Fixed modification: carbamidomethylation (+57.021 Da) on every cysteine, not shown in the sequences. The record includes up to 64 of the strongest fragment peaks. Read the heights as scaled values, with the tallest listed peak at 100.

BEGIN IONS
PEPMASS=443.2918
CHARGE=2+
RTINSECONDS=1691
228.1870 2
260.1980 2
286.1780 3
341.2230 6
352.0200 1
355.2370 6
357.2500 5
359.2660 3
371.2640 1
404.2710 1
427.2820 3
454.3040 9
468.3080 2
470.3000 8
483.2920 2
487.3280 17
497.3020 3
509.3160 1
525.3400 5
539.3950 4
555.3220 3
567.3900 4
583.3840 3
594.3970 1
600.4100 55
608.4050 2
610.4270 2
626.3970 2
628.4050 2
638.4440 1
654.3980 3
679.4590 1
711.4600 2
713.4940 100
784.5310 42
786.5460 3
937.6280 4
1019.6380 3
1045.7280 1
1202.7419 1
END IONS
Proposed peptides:
1) TALLQVLK [confident]
Calculated mass: 884.5695 Da
Error: -0.5 ppm
Intensity explained: 80%
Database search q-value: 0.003
Peak assignments: {"260.1980": "y2", "359.2660": "y3", "487.3280": "y4", "600.4100": "y5", "713.4940": "y6", "357.2500": "y6^2+", "784.5310": "y7", "286.1780": "b3", "470.3000": "y4-17", "583.3840": "y5-17", "355.2370": "internal LLQ", "454.3040": "internal LLQV"}

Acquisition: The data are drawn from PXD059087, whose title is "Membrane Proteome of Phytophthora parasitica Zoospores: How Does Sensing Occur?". The sample material stems from Phytophthora nicotianae. Experimental condition: material: zoospore flagella membrane fraction; time: zoospore stage; medium: V8 liquid medium, then 2% water agar for 7 days, zoospores released in water; extract: membrane-enriched (Mem-PER), SDS-PAGE gel band in-gel tryptic digest. enzyme=trypsin. Instrument of acquisition: timsTOF Pro.